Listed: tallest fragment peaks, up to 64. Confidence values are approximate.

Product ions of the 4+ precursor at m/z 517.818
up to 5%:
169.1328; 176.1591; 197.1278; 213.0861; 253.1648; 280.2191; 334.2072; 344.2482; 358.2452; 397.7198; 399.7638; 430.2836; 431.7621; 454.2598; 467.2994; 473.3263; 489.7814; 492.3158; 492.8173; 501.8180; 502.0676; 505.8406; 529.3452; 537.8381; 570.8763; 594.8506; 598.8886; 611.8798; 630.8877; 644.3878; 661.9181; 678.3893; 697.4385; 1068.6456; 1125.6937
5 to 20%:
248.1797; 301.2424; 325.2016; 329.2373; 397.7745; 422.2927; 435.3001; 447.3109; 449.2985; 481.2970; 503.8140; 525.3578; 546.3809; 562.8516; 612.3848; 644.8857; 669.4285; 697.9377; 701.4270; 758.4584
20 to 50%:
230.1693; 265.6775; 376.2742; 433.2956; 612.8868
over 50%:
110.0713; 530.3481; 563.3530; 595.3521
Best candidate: (tmt)-K(tmt)QM(ox)VIDVLHPGK(tmt)
How sure: 0.99
Not ruled out: none found
Modifications: a TMT 6/10/11-plex tag on the N-terminus, a TMT 6/10/11-plex tag on K1, oxidation on M3 and a TMT 6/10/11-plex tag on K12; Theoretical neutral mass: 2067.2483 Da; Share of listed intensity explained: 55%; Bond coverage: 10 of 11; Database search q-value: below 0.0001; Protein's organism: Mus musculus; Observed mass: 2067.243 Da; Residues whose order the peaks leave open: K1-Q2
Annotated peaks: imm. H = 110.0713, y3 = 530.3481, b6(2+) = 595.3521, cleaved tag = 230.1693, y2 = 433.2956, y3(2+) = 265.6775, y1 = 376.2742, b7(2+) = 644.8857, b8(2+) = 701.4270, b4(2+) = 481.2970, precursor-64(4+) = 501.8180, b3(2+) = 431.7621, y4(2+) = 334.2072, b5(2+) = 537.8381, b6-64 = 1125.6937, precursor-64(4+) isotope = 502.0676, b2(2+) = 358.2452

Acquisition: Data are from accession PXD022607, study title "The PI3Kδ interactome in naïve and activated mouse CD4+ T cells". The biological source of the sample is Mus musculus. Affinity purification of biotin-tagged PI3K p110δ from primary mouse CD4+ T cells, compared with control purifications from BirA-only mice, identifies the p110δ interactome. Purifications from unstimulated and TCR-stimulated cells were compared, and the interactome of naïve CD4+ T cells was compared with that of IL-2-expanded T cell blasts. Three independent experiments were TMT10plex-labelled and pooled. Sample conditions: material: CD4+ T cell blasts; extract: streptavidin affinity purification; mixed: p110δ-AviTag vs control pull-down, unstimulated vs TCR-stimulated. The sample was digested using trypsin. The fragmentation method was HCD, and the measurements were made on Q Exactive Plus.